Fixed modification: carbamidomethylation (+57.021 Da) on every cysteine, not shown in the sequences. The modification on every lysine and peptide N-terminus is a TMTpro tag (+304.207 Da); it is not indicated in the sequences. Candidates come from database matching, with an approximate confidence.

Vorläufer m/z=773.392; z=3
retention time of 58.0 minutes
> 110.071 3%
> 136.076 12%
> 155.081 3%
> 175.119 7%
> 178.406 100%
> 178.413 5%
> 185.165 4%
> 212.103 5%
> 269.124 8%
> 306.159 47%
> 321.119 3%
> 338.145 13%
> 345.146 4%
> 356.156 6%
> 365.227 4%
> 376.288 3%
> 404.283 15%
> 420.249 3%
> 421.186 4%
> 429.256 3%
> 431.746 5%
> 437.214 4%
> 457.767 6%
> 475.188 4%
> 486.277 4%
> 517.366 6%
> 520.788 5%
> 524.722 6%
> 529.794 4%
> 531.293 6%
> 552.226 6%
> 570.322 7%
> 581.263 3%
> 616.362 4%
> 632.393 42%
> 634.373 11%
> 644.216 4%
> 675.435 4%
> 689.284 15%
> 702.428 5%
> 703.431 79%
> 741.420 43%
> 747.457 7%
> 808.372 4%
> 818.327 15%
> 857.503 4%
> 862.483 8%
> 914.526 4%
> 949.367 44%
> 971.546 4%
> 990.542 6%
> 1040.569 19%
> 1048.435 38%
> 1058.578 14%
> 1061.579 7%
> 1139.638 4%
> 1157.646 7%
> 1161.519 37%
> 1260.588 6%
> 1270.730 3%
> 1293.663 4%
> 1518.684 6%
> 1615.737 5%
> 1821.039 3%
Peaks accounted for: 175.119 -> y1 | 306.159 -> y2 | 421.186 -> y3 | 552.226 -> y4 | 689.284 -> y5 | 345.146 -> y5^2 | 818.327 -> y6 | 949.367 -> y7 | 475.188 -> y7^2 | 1048.435 -> y8 | 524.722 -> y8^2 | 1161.519 -> y9 | 581.263 -> y9^2 | 1260.588 -> y10 | 1518.684 -> y14 | 1615.737 -> y15 | 808.372 -> y15^2 | 404.283 -> b1 | 517.366 -> b2 | 632.393 -> b3 | 703.431 -> b4 | 857.503 -> b6 | 914.526 -> b7 | 971.546 -> b8 | 1058.578 -> b9 | 1157.646 -> b10 | 1270.730 -> b11 | 1040.569 -> b9-H2O | 1139.638 -> b10-H2O | 376.288 -> a1 | 675.435 -> a4 | 155.081 -> internal PG | 212.103 -> internal PGG | 269.124 -> internal PGGG | 356.156 -> internal PGGGS | 110.071 -> H immonium
Candidate: VLDAPGGGSVLVMEHMDMR
Reliability: 0.99
Mods: only the fixed ones
Chemical formula: C92[13C]7H165N25[15N]2O30S3
Explained intensity: 62%
Bond coverage: 18 of 18
From protein: Ketosamine-3-kinase (FN3KRP, Q9HA64)
Residues: 76-94
Protein's organism: Homo sapiens
Neutral mass: 2317.154 Da
Order not fixed by the main ion series: none

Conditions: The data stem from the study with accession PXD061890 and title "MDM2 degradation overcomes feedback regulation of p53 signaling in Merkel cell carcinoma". The sample analysed here came from Homo sapiens. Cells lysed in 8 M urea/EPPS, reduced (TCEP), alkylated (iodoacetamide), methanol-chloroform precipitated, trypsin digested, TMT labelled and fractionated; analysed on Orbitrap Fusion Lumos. The digestion used trypsin. These are HCD spectra acquired on Orbitrap Fusion Lumos.